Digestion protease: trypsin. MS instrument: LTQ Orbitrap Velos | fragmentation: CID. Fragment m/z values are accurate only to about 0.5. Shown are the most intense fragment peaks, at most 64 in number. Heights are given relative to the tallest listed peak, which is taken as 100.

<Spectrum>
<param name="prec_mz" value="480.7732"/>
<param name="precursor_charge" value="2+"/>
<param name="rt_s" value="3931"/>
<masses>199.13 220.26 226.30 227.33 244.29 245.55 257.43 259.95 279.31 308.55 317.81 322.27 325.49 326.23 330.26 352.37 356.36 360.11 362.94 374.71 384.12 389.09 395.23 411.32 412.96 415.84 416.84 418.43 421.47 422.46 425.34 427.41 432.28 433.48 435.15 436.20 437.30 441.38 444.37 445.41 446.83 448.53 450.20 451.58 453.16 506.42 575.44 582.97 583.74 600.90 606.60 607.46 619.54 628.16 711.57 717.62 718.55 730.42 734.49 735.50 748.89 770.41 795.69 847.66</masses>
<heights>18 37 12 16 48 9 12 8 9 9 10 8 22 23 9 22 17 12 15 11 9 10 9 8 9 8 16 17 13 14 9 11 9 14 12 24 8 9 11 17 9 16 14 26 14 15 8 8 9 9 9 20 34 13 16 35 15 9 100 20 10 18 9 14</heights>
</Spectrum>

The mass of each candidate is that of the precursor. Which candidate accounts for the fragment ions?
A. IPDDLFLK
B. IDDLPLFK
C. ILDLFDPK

It's C: ILDLFDPK. The counts of b and y ions that match are 5 for A, 1 for B and 7 for C.

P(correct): 0.98
Annotated peaks:
- y6, 734.49
- y2, 244.29
- b6, 717.62
- y5, 619.54
- y6+i, 735.50
- b2, 227.33
- y4, 506.42
- b6+i, 718.55
- y7, 847.66
- y2-H2O, 226.30